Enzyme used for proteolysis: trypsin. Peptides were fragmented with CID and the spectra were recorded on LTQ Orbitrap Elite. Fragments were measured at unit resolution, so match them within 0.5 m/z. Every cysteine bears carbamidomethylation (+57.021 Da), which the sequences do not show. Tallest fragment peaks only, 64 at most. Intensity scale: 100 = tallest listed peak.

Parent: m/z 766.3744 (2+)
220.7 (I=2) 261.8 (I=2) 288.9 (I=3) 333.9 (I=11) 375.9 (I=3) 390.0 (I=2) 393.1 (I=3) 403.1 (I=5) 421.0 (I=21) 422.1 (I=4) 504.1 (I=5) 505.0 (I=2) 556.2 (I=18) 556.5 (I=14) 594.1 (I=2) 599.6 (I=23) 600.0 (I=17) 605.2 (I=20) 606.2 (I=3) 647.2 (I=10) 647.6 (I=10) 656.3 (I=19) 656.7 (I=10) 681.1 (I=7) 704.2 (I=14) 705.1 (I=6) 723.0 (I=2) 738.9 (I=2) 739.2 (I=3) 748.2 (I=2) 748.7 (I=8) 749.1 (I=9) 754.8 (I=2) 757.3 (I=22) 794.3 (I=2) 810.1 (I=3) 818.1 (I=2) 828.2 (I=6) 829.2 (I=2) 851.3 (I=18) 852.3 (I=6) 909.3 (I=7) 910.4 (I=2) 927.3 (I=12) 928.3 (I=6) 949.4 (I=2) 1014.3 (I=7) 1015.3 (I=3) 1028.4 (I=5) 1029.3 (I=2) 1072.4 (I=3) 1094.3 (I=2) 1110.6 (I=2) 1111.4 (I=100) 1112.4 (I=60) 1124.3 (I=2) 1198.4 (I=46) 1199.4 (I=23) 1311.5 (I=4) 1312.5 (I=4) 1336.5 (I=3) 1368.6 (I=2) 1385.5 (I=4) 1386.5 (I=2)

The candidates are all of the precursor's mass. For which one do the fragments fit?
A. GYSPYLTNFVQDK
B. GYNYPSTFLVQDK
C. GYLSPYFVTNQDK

C, peptide GYLSPYFVTNQDK. The b and y ion matches total 9 for A, 8 for B and 21 for C.

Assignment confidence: 99%
Fragment assignments:
1111.4  y9
1112.4  y9 isotope
1198.4  y10
1199.4  y10 isotope
599.6  y10^2+
757.3  precursor-18^2+
421.0  b4
605.2  y5
656.3  y11^2+
556.2  y9^2+
851.3  y7
704.2  y6
927.3  b8
333.9  b3
647.2  y11-18^2+
1014.3  y8
909.3  b8-18
681.1  b6
928.3  b8 isotope
705.1  y6 isotope
828.2  b7
852.3  y7 isotope
504.1  y4
1028.4  b9
403.1  b4-18
1311.5  y11
422.1  b4 isotope
1385.5  b12
606.2  y5 isotope
393.1  a4
810.1  b7-18
1015.3  y8 isotope
1094.3  y9-17
829.2  b7 isotope
1029.3  b9 isotope
505.0  y4 isotope
910.4  b8-18 isotope
1386.5  b12 isotope
390.0  y3